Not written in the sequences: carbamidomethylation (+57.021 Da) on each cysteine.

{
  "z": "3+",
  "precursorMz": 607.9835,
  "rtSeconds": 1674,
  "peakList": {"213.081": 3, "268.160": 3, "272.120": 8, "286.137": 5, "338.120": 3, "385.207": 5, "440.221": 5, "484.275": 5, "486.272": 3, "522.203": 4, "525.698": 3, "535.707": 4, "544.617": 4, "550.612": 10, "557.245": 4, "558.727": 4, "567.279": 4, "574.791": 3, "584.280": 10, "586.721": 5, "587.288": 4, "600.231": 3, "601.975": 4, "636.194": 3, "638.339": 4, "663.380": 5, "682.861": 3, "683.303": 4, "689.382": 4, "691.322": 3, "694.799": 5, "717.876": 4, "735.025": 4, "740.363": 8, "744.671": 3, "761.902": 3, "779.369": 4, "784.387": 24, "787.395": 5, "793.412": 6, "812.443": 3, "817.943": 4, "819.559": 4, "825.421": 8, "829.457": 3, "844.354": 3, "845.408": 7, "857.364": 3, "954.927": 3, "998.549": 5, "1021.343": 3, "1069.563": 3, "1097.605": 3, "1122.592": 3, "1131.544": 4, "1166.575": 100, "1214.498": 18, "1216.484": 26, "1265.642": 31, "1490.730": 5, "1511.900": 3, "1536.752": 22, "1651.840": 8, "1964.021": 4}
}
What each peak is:
| m/z | ion |
|---|---|
| 584.28 | y5 |
| 784.39 | y7 +TV |
| 1166.58 | y11 |
| 1265.64 | y12 +V |
| 682.86 | y13^2+ +V |
| 740.36 | y14^2+ +D |
| 1536.75 | y15 +G |
| 825.42 | y16^2+ +I |
| 574.79 | y11-H2O^2+ |
| 268.16 | b3-H2O |
| 638.34 | b7-H2O |
| 601.98 | p-H2O^3+ |
| 272.12 | int. GDV |
| 286.14 | int. IGD |
| 385.21 | int. IGDV |
Candidate peptides:
1. ATIGDVVPDAVTVGQDHK [probable]
Mods: none; Formula: C78H128N22O28; Precursor error: +1.0 ppm; Protein match: PH domain-containing protein (PDIGIT_LOCUS1095, A0A9W4U303); Protein's organism: Periconia digitata; Neutral mass: 1820.929 Da; Specificity: one end was not made by the enzyme

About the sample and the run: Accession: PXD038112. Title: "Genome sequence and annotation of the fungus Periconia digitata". The sample comes from Periconia digitata. The proteins underwent trypsin digestion. Spectra were acquired on timsTOF Pro.